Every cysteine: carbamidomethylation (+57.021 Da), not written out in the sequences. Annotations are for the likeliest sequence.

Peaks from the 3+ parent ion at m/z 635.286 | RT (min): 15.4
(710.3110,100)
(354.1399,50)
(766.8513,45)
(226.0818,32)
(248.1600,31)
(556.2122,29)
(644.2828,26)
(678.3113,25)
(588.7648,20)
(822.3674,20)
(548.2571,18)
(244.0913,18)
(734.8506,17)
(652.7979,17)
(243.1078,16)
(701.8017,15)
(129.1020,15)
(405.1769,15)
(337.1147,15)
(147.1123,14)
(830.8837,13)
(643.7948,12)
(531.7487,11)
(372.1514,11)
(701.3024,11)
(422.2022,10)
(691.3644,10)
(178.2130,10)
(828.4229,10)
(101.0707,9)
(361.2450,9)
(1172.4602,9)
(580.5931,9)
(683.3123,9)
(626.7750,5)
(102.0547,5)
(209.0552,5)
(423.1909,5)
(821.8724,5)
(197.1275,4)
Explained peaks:
mz,ion
147.1123,y1
248.1600,y2
361.2450,y3
691.3644,y6
828.4229,y7
531.7487,y9++
588.7648,y10++
652.7979,y11++
710.3110,y12++
766.8513,y13++
830.8837,y14++
244.0913,b2
372.1514,b3
129.1020,y1-H2O
643.7948,y11-H2O++
644.2828,y11-NH3++
678.3113,y12-CH4SO++
701.3024,y12-H2O++
701.8017,y12-NH3++
734.8506,y13-CH4SO++
821.8724,y14-H2O++
822.3674,y14-NH3++
226.0818,b2-H2O
354.1399,b3-H2O
102.0547,a1
243.1078,NQ internal
101.0707,Imm-Q
Best match: ENQIDQNSM[+15.9949]HNSEITK (confidence 99%)
PTMs: oxidation on M9
Chemical formula: C75H122N24O32S
Calculated mass: 1902.8378 Da
Backbone bonds with an ion: 11 of 15

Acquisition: Sample conditions: run type: standard; material: synthetic tryptic peptide pool. Which instrument and fragmentation? Orbitrap Fusion ETD and HCD. The sample consists of synthetic peptides.